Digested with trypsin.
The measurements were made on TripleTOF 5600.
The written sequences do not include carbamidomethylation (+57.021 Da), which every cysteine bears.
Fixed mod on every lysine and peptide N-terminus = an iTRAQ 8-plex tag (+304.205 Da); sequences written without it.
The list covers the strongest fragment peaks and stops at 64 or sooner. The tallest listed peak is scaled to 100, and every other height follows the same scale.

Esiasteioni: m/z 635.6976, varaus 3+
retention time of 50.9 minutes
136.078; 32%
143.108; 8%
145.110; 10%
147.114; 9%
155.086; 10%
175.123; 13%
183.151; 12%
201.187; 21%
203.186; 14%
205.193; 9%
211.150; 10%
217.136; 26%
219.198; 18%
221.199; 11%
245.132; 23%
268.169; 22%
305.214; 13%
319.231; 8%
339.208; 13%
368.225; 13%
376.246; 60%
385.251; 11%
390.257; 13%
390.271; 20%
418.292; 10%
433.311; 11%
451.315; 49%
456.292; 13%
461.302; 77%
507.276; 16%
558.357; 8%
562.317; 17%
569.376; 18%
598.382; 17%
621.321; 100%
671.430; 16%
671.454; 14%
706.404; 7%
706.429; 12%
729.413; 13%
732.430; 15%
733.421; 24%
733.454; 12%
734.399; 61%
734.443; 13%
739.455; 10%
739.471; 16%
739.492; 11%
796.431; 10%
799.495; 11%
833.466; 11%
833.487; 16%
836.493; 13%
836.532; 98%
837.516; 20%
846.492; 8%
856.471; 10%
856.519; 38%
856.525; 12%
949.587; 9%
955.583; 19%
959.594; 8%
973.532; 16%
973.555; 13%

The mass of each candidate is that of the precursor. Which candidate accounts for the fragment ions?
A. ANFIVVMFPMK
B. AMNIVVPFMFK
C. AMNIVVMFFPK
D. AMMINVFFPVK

B - AMNIVVPFMFK.

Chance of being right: 0.99
Fragment matches: 621.32 (b3) | 734.40 (b4) | 376.25 (b1) | 451.32 (y1) | 598.38 (y2) | 833.49 (b5) | 973.56 (y5) | 729.41 (y3)